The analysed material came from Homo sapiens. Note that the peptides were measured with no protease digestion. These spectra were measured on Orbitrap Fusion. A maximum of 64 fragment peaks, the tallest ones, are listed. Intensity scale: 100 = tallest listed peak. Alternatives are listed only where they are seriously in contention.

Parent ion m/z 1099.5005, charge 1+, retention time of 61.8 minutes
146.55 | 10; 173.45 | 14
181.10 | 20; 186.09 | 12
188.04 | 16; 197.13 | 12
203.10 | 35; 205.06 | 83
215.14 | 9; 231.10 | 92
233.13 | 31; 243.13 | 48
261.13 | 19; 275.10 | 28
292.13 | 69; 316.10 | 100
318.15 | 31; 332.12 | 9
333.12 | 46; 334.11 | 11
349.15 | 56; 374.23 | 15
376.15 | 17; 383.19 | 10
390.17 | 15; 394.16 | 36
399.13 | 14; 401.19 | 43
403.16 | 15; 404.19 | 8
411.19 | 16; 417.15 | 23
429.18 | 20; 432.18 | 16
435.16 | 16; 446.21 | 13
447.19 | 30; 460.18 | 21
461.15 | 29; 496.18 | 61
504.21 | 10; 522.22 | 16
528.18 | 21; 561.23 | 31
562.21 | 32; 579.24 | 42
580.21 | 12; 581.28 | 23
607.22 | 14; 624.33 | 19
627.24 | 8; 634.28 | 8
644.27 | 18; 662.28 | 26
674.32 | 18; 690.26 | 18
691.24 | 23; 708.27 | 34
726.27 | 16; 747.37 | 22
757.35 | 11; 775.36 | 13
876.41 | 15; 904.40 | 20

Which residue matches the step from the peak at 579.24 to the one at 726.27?
Gap: 147.03 | Match: methionine (M) with oxidation | Residue mass: 147.04

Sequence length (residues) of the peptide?
Its length is 9 residues.

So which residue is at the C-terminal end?
Leucine or isoleucine (L/I).

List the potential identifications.
TEYQGM[+15.9949]IEI
Probability: 99%

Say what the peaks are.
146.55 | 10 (?); 173.45 | 14 (?)
181.10 | 20 (?); 186.09 | 12 (?)
188.04 | 16 (?); 197.13 | 12 (?)
203.10 | 35 (a2); 205.06 | 83 (?)
215.14 | 9 (?); 231.10 | 92 (b2)
233.13 | 31 (?); 243.13 | 48 (y2-H2O)
261.13 | 19 (?); 275.10 | 28 (?)
292.13 | 69 (?); 316.10 | 100 (?)
318.15 | 31 (int(GM[+15.9949]I)); 332.12 | 9 (?)
333.12 | 46 (int(QGM[+15.9949])); 334.11 | 11 (?)
349.15 | 56 (int(YQG)); 374.23 | 15 (y3)
376.15 | 17 (?); 383.19 | 10 (?)
390.17 | 15 (int(M[+15.9949]IE)); 394.16 | 36 (b3)
399.13 | 14 (?); 401.19 | 43 (?)
403.16 | 15 (?); 404.19 | 8 (?)
411.19 | 16 (?); 417.15 | 23 (?)
429.18 | 20 (?); 432.18 | 16 (?)
435.16 | 16 (?); 446.21 | 13 (int(QGM[+15.9949]I))
447.19 | 30 (int(GM[+15.9949]IE)); 460.18 | 21 (?)
461.15 | 29 (?); 496.18 | 61 (int(YQGM[+15.9949]))
504.21 | 10 (b4-H2O); 522.22 | 16 (b4)
528.18 | 21 (?); 561.23 | 31 (b5-H2O)
562.21 | 32 (b5-NH3); 579.24 | 42 (b5)
580.21 | 12 (?); 581.28 | 23 (?)
607.22 | 14 (?); 624.33 | 19 (?)
627.24 | 8 (?); 634.28 | 8 (?)
644.27 | 18 (?); 662.28 | 26 (b6-CH4SO)
674.32 | 18 (?); 690.26 | 18 (?)
691.24 | 23 (?); 708.27 | 34 (b6-H2O)
726.27 | 16 (b6); 747.37 | 22 (?)
757.35 | 11 (?); 775.36 | 13 (b7-CH4SO)
876.41 | 15 (?); 904.40 | 20 (b8-CH4SO)